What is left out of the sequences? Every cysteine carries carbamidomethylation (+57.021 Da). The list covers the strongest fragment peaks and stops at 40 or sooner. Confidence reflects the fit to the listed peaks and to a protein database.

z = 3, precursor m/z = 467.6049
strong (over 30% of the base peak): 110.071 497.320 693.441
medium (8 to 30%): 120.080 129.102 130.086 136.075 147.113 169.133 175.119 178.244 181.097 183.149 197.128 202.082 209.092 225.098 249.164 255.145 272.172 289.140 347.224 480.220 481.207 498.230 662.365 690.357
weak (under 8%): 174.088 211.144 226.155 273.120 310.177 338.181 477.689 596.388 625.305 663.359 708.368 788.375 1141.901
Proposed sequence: QPSNAPIPVPKPR (confidence 99%)
Modifications: none
Precursor error: -0.5 ppm
Cleavages seen: 6 of 12
Annotation: 169.13 -> internal PV-28, 174.09 -> internal SN-28, 175.12 -> y1, 183.15 -> internal PI-28, 197.13 -> internal PV, 202.08 -> internal SN, 209.09 -> b2-17, 211.14 -> internal PI, 226.16 -> internal PK, 249.16 -> y4^2, 255.15 -> y2-17, 272.17 -> y2, 273.12 -> internal SNA, 347.22 -> y6^2, 480.22 -> b5-18, 481.21 -> b5-17, 497.32 -> y4, 498.23 -> b5, 596.39 -> y5, 690.36 -> b7-18, 693.44 -> y6, 708.37 -> b7

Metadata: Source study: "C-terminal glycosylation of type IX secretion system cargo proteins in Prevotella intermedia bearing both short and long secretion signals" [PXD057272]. In terms of species, the sample is from Prevotella intermedia ATCC 25611 = DSM 20706. Sample conditions: strain: ATCC 25611; medium: brain-heart infusion and tryptic soy broth with hemin, vitamin K and cysteine; time: 24 h growth. The proteins underwent trypsin digestion. Instrument used: Orbitrap Fusion Lumos.